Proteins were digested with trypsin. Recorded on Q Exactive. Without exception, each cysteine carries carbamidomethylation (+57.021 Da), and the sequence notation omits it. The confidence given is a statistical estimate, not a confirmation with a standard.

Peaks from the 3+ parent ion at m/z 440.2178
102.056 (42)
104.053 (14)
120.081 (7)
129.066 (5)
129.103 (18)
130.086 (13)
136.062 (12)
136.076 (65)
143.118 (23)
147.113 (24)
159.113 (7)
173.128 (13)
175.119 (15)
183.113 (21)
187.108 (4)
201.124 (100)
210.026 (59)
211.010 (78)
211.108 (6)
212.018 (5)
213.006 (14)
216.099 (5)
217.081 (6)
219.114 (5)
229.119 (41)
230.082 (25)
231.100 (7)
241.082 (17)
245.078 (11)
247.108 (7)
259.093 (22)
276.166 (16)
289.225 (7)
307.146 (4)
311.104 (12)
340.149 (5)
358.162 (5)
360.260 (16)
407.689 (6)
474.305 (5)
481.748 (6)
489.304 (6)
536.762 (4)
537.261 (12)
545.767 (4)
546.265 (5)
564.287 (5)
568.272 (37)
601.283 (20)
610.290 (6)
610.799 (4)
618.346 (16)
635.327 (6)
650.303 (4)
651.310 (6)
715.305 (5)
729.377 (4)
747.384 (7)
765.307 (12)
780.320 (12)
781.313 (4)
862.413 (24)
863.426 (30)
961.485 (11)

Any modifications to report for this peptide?
Affirmative: methylation on K10.

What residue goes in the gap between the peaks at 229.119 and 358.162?
Here the gap is 129.043, a match for glutamate (E) with its residue mass of 129.043.

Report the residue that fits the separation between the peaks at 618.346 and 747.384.
For a gap of 129.038, the match is glutamate (E), with residue mass 129.043.

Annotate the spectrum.
147.113 = y1 +K; 289.225 = y2 +K[Methyl]; 360.260 = y3 +A; 489.304 = y4 +E; 618.346 = y5 +E; 747.384 = y6 +E; 862.413 = y7 +D; 961.485 = y8 +V; 545.767 = y9(2+) +E; 610.290 = y10(2+) +E; 229.119 = b2 +VE; 358.162 = b3 +E; 129.103 = y1-H2O; 130.086 = y1-NH3; 729.377 = y6-H2O; 536.762 = y9-H2O(2+); 601.283 = y10-H2O(2+); 211.108 = b2-H2O; 340.149 = b3-H2O; 201.124 = a2; 102.056 = immonium E; 546.265 = y9(2+) isotope

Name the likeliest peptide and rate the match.
VEEVDEEEAK[Methyl]K
Posterior probability: 0.90
Other contenders: none close

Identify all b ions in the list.
b2 and b3.